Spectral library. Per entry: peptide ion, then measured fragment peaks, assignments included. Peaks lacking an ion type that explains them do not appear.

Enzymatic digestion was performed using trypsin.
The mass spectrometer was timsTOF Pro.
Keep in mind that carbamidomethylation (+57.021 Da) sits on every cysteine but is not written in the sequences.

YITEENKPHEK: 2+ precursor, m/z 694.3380
249.157,21[a_2] 258.145,9[y_2-H2O] 277.154,12[b_2] 360.138,16[internal TEE]
413.214,9[y_3] 510.256,100[y_4] 556.264,66[y_9++] 612.805,39[y_10++]
685.340,18[precursor-H2O++] 685.831,16[precursor-NH3++] 734.397,9[y_6-H2O] 752.398,63[y_6]
881.431,22[y_7] 1010.484,16[y_8] 1111.515,58[y_9] 1112.533,60[b_9]
Confidence: 0.99